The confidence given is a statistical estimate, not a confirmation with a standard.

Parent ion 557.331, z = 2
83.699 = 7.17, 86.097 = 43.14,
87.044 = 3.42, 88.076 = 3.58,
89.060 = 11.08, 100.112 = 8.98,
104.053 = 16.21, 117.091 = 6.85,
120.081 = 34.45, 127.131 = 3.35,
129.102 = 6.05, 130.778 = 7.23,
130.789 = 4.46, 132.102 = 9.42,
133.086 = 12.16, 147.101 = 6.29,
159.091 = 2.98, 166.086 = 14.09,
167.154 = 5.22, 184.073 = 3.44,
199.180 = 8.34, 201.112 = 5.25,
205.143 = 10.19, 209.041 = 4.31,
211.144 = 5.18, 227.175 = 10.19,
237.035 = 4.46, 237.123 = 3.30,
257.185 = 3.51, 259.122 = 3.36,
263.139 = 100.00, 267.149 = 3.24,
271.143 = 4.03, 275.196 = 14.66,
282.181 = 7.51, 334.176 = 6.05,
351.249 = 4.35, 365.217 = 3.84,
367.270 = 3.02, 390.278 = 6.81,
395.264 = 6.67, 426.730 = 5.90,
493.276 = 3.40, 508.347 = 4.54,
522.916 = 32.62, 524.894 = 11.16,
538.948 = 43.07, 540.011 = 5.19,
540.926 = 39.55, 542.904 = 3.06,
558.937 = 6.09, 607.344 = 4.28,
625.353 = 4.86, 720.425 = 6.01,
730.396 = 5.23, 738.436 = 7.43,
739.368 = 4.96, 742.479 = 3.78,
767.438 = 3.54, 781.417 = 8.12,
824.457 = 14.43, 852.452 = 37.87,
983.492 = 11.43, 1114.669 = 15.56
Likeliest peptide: ILIETPLAPF
Confidence: 90%
Alternatives: none close
Modifications: none
Calculated monoisotopic mass: 1112.6481 Da
Precursor neutral mass: 1112.647 Da
Matched peaks: 166.09 = y1; 263.14 = y2; 334.18 = y3; 227.18 = b2; 199.18 = a2; 282.18 = int PLA; 86.10 = imm L/I; 120.08 = imm F

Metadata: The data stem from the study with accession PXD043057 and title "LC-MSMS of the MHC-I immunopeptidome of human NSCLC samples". Sampled organism(s): Homo sapiens. The sample: material: lung tumor tissue; clinical group: non-small cell lung carcinoma; extract: MHC class I immunoprecipitation (W6/32), eluted peptides. The peptides were not produced by a protease digestion step. For these measurements the instrument was orbitrap.